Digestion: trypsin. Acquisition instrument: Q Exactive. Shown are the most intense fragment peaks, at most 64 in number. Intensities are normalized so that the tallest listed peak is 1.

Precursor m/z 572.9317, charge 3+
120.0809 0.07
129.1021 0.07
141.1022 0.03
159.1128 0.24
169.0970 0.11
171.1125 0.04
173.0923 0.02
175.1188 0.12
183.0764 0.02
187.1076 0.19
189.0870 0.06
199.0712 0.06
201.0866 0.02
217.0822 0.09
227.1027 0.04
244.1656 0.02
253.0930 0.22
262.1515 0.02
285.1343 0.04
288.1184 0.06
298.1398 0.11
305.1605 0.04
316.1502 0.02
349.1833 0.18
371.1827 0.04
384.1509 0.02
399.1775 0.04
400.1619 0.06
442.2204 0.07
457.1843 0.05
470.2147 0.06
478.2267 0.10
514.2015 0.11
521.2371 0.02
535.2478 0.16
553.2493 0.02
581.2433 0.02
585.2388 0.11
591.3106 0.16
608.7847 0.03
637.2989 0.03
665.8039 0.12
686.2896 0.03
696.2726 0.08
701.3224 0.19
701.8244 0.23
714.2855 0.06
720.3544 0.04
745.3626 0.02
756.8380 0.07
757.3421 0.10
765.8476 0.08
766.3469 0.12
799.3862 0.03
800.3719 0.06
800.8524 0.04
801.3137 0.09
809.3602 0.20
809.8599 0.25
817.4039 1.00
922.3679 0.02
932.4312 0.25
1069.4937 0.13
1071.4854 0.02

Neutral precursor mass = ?
By the relation M = (m/z − 1.00728) × 3, M is 1715.773 Da.

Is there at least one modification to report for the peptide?
No, none.

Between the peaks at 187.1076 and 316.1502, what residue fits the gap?
The spacing of 129.0426 matches glutamate (E), whose residue mass is 129.0426.

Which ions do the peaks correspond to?
imm(F) at 120.0809, a2 at 159.1128, b2-18 at 169.0970, internal-EA-28 at 173.0923, y1 at 175.1188, internal-EA-18 at 183.0764, b2 at 187.1076, internal-SE-28 at 189.0870, internal-SE-18 at 199.0712, internal-EA at 201.0866, internal-SE at 217.0822, internal-PE at 227.1027, internal-HD at 253.0930, y2 at 262.1515, internal-FH at 285.1343, internal-SEA at 288.1184, b3-18 at 298.1398, b3 at 316.1502, y3 at 349.1833, internal-GGFH at 399.1775, internal-FHD at 400.1619, internal-GFHD at 457.1843, y4 at 478.2267, y9^2 at 535.2478, y5 at 591.3106, y10^2 at 608.7847, y11^2 at 637.2989, y12^2 at 665.8039, y13^2 at 701.3224, y13^2 13C at 701.8244, y6 at 720.3544, y14-18^2 at 756.8380, y14-18^2 13C at 757.3421, y14^2 at 765.8476, y14^2 13C at 766.3469, y7-18 at 799.3862, y7-17 at 800.3719, y15-17^2 at 800.8524, y15^2 at 809.3602, y15^2 13C at 809.8599, y7 at 817.4039, y8 at 932.4312, y9 at 1069.4937

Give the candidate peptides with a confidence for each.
{"VSEAGGFHDPELESSR": "near certain"}

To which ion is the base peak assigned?
mz=817.4039; ion=y7; description=the last 7 residues (PELESSR), charge 1+